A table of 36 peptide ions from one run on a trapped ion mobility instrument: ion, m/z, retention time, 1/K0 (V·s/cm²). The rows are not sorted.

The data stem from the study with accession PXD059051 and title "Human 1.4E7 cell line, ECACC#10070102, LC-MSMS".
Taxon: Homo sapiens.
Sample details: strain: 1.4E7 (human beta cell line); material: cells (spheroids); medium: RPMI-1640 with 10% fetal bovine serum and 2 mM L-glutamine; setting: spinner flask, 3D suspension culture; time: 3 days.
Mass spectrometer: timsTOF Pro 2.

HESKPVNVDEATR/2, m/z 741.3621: 6.2 min, 1/K0 0.955
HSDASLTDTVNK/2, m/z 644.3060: 8.3 min, 1/K0 0.928
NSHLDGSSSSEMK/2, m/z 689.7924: 5.6 min, 1/K0 0.932
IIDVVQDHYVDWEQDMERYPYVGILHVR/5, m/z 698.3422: 38.1 min, 1/K0 0.943
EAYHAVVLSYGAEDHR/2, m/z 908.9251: 17.2 min, 1/K0 1.170
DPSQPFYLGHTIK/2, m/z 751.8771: 25.2 min, 1/K0 1.042
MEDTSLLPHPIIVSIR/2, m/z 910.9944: 34.5 min, 1/K0 1.148
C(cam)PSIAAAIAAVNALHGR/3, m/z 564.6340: 37.2 min, 1/K0 0.887
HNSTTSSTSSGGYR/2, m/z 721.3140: 4.4 min, 1/K0 0.951
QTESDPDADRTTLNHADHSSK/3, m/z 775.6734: 6.2 min, 1/K0 0.978
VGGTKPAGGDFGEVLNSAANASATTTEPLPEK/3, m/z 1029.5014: 30.3 min, 1/K0 1.089
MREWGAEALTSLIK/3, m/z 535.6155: 35.0 min, 1/K0 0.824
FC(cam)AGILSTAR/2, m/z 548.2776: 23.8 min, 1/K0 0.866
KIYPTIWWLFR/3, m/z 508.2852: 41.7 min, 1/K0 0.788
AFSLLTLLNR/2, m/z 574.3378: 42.1 min, 1/K0 0.875
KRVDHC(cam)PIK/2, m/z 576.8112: 4.1 min, 1/K0 0.847
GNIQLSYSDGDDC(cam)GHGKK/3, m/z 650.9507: 10.9 min, 1/K0 0.841
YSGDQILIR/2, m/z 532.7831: 20.9 min, 1/K0 0.822
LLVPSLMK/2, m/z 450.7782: 31.1 min, 1/K0 0.777
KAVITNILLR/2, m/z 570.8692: 25.9 min, 1/K0 0.897
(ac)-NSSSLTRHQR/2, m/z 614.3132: 5.4 min, 1/K0 0.884
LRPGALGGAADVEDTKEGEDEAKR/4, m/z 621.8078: 12.4 min, 1/K0 0.917
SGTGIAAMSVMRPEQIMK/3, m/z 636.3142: 29.7 min, 1/K0 0.908
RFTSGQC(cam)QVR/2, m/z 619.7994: 6.1 min, 1/K0 0.902
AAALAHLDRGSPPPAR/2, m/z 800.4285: 25.3 min, 1/K0 1.067
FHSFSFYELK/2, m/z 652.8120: 30.0 min, 1/K0 0.949
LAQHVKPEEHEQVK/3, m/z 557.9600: 5.2 min, 1/K0 0.819
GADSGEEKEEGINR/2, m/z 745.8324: 5.9 min, 1/K0 0.973
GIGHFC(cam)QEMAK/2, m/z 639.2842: 13.3 min, 1/K0 0.953
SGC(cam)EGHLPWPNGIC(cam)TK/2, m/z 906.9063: 24.3 min, 1/K0 1.094
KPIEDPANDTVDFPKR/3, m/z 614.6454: 15.6 min, 1/K0 0.896
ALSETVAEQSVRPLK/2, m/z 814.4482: 18.2 min, 1/K0 1.123
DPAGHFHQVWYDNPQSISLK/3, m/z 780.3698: 28.3 min, 1/K0 0.928
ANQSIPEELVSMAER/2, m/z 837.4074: 36.8 min, 1/K0 1.059
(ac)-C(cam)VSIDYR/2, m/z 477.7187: 12.4 min, 1/K0 0.801
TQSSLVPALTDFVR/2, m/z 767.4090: 38.4 min, 1/K0 1.009